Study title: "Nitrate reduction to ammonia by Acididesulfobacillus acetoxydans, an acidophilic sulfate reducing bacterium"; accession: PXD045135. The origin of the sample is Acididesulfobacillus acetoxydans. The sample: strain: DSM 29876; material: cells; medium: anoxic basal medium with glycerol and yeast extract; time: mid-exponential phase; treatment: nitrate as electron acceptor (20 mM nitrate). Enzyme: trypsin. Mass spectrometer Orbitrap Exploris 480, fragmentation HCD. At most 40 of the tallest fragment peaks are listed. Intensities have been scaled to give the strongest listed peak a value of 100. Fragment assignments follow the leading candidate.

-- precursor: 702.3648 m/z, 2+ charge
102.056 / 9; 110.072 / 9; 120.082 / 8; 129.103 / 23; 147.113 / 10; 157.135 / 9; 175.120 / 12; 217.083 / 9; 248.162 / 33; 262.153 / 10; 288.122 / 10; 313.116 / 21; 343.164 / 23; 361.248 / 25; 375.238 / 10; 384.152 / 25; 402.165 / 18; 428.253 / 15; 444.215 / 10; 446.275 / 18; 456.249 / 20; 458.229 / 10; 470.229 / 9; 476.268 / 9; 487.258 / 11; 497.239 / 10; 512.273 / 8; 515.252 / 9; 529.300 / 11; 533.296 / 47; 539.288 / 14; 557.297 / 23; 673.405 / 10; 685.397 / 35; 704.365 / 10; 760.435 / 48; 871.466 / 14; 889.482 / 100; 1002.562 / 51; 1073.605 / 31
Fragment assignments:
- imm(E), 102.056
- y1, 175.120
- int(SE), 217.083
- y2, 262.153
- int(SEA), 288.122
- b4-18, 313.116
- y3, 375.238
- b5-18, 384.152
- b5, 402.165
- int(IESN), 444.215
- y4, 446.275
- a6, 487.258
- b6-18, 497.239
- b6, 515.252
- y6, 673.405
- y7, 760.435
- y8-18, 871.466
- y8, 889.482
- y9, 1002.562
- y10, 1073.605
Call: GGSEAIESNIALSR
Match confidence: high
Mods: none
Error: +7.0 ppm
Share of listed intensity explained: 55%
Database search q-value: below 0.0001
From protein: Gamma-glutamyl phosphate reductase (proA, A0A8S0WG84)
Protein positions: 147-160
Taxon: Acididesulfobacillus acetoxydans
Precursor neutral mass: 1402.715 Da
Residues whose order the peaks leave open: G1-E4, N9-I10